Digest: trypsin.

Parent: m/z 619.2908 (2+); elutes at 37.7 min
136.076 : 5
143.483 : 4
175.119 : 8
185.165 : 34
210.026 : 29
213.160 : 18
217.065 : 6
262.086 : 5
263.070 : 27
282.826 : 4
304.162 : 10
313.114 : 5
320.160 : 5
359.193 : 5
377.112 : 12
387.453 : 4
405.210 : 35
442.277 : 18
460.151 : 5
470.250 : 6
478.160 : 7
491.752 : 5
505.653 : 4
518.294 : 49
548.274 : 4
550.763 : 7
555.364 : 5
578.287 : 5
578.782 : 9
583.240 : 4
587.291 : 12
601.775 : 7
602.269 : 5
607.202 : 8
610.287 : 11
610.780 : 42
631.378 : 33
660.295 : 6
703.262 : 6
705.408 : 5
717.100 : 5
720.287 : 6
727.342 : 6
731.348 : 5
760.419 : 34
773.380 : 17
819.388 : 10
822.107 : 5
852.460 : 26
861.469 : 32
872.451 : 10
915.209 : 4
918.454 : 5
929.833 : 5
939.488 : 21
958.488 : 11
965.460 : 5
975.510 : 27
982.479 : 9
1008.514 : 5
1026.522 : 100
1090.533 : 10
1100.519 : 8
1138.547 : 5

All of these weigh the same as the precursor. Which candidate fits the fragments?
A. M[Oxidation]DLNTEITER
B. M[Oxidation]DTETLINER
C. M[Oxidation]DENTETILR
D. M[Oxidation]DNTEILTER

Candidate D: M[Oxidation]DNTEILTER.

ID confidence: 0.99
Identified fragments: [(518.294, "y4"), (610.780, "precursor-NH3 2+"), (405.210, "y3"), (760.419, "y6"), (631.378, "y5"), (861.469, "y7"), (263.070, "b2"), (975.510, "y8"), (377.112, "b3"), (587.291, "precursor-CH4SO 2+"), (958.488, "y8-NH3"), (610.287, "precursor-H2O 2+"), (304.162, "y2"), (1090.533, "y9"), (607.202, "b5"), (175.119, "y1"), (478.160, "b4"), (720.287, "b6"), (703.262, "b6-NH3"), (460.151, "b4-H2O"), (313.114, "b3-CH4SO")]